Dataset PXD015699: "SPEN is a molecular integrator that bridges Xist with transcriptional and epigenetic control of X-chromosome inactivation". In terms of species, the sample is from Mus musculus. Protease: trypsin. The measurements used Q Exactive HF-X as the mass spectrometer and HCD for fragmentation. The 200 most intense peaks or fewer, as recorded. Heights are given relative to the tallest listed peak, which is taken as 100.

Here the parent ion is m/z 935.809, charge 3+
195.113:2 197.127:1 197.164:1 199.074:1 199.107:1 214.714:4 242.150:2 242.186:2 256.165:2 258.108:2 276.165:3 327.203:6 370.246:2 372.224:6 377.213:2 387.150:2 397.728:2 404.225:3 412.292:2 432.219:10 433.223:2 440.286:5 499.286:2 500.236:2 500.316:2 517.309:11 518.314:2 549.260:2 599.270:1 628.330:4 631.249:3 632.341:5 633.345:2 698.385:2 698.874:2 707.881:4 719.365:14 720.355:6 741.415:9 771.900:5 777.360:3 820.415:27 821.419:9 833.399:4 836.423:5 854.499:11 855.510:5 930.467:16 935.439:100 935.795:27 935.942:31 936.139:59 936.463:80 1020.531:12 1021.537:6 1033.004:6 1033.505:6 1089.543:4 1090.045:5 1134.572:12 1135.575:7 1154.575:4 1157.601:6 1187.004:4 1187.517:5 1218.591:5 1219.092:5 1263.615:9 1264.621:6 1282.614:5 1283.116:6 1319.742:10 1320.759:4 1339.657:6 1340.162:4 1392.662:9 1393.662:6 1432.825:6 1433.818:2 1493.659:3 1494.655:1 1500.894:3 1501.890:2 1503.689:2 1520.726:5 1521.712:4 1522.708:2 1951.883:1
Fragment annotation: y2 +TR (276.17), y3 +Q (404.23), y4 +L (517.31), y5 +D (632.34), y6 +S (719.37), y7 +T (820.42), y9 +SL (1020.53), y10 +N (1134.57), y11 +E (1263.62), y12 +E (1392.66), y13 +Q (1520.73), y18^2+ (1033.00), y19^2+ +I (1089.54), y21^2+ +EE (1218.59), y22^2+ +Q (1282.61), b2 +KL (242.19), b3 +Q (370.25), b4 +E (499.29), b5 +E (628.33), b6 +I (741.42), b7 +I (854.50), b10 +SSE (1157.60), b13^2+ +KQE (771.90), b14^2+ +E (836.42), y13-17 (1503.69), b12-18^2+ (698.39), b12-17^2+ (698.87), internal-LQ (242.15), internal-QE (258.11), internal-QEE (387.15), internal-LQEE (500.24), y4 iso1 (518.31), y5 iso1 (633.35), y7 iso1 (821.42), b7 iso1 (855.51), y9 iso1 (1021.54), y18^2+ iso1 (1033.51), y19^2+ iso1 (1090.05), y10 iso1 (1135.58), y21^2+ iso1 (1219.09), y11 iso1 (1264.62), y22^2+ iso1 (1283.12), y12 iso1 (1393.66)
Likeliest peptide: KLQEEIISSEKQEENSLTSDLQTR
Probability: 99%
Modifications: none | Elemental formula: C116H197N33O47 | Share of listed intensity explained: 36% | Cleavages seen: 18 of 23 | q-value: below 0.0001 | Organism: Mus musculus